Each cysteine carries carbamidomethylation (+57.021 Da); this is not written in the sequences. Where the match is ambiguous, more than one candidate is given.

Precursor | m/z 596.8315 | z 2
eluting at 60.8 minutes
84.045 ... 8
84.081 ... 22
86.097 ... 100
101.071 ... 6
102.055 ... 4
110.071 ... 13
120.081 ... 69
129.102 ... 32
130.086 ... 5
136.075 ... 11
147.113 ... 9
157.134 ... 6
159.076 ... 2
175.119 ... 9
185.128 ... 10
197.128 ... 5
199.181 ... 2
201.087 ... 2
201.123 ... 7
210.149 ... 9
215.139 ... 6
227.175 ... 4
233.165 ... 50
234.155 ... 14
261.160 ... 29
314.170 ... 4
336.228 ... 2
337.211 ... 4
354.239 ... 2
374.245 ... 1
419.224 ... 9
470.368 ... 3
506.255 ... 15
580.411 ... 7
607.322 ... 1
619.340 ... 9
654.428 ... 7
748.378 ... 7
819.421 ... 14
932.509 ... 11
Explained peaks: 86.10 immonium L/I; 120.08 immonium F; 233.17 a2; 129.10 y1-H2O; 261.16 b2; 84.08 immonium K-NH3; 506.26 y5; 819.42 y8; 932.51 y9; 185.13 LA internal; 419.22 y4; 619.34 y6; 147.11 y1; 84.05 immonium E-H2O; 748.38 y7; 201.12 LS internal; 157.13 LA-CO internal; 101.07 immonium Q; 130.09 y1-NH3; 314.17 LAE internal; 102.06 immonium E; 201.09 AE internal; 374.25 b3
Interpretation: LFLAELSGQSK, 99%
Calculated mass: 1191.6499 Da
Error: -1.2 ppm
Intensity explained: 81%
Backbone bonds with an ion: 7 of 10
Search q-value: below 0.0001

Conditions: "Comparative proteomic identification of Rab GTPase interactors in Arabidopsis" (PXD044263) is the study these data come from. Taxon: Arabidopsis thaliana. The sample: strain: Col-0; material: roots; treatment: naphthyl acetic acid; dose: 5 µM; time: 3 days after treatment (17 days growth); medium: 0.3x Murashige and Skoog, 1% sucrose, liquid; extract: anti-GFP co-immunoprecipitation of crosslinked microsomes. Enzyme used for proteolysis: trypsin. MS used: Q Exactive.